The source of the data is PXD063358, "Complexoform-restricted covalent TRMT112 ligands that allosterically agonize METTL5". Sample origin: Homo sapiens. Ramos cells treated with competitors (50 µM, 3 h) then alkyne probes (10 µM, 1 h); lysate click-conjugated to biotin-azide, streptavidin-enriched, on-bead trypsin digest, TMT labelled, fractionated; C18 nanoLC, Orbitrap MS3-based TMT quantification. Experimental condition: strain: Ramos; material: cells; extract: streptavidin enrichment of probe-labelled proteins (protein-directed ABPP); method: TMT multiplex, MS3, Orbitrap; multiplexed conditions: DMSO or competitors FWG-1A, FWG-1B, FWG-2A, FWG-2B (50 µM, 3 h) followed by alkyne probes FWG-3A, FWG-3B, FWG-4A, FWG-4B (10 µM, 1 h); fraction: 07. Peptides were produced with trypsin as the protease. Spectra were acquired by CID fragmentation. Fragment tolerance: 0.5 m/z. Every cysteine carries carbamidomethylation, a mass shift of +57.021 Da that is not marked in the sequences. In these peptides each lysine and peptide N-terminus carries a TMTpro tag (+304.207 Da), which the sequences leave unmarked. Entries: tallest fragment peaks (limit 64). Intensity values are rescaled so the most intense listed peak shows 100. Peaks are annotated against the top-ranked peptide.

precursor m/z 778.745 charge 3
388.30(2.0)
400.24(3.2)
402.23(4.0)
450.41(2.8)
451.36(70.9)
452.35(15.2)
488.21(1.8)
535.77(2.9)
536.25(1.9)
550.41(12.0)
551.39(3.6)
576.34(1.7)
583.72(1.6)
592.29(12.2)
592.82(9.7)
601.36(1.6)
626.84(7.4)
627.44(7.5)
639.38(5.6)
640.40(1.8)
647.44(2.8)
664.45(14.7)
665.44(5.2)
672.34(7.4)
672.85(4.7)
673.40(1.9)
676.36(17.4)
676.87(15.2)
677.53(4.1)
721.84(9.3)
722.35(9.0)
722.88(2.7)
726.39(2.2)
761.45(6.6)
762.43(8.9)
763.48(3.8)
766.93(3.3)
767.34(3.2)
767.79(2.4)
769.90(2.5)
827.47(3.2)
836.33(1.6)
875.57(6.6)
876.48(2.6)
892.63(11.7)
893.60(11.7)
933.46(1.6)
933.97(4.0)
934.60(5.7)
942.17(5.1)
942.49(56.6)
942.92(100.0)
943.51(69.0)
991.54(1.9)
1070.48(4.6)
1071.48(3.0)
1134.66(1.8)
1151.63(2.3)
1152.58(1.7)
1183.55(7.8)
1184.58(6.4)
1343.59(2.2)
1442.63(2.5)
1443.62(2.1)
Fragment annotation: 451.36 -> y1 +K, 550.41 -> y2 +V, 664.45 -> y3 +N, 892.63 -> y5 +LD, 1151.63 -> y7 +CV, 639.38 -> b3 +GNY, 726.39 -> b4 +S, 827.47 -> b5 +T, 1070.48 -> b7 +DQ, 535.77 -> b7 2+, 1183.55 -> b8 +L, 592.29 -> b8 2+, 1343.59 -> b9 +C, 672.34 -> b9 2+, 1442.63 -> b10 +V, 721.84 -> b10 2+, 942.92 -> b14 2+, 647.44 -> y3-NH3, 761.45 -> y4-H2O, 762.43 -> y4-NH3, 875.57 -> y5-NH3, 452.35 -> y1 isotope, 551.39 -> y2 isotope, 640.40 -> b3 isotope, 665.44 -> y3 isotope, 763.48 -> y4-NH3 isotope, 876.48 -> y5-NH3 isotope, 1071.48 -> b7 isotope, 1152.58 -> y7 isotope, 1184.58 -> b8 isotope, 1443.62 -> b10 isotope
Match: GNYSTDQLCVLDNVK [firm]
Mods: only the fixed ones
Elemental formula: C88[13C]14H166N22[15N]4O33S
Theoretical neutral mass: 2333.2182 Da
Cleavages seen: 10 of 14
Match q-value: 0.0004
Protein: HEAT repeat-containing protein 3 (HEATR3, Q7Z4Q2)
Position in protein: 647-661
Taxon: Homo sapiens
Precursor neutral mass: 2333.213 Da
Stretches of unproven order: G1-Y3, D6-Q7, L11-D12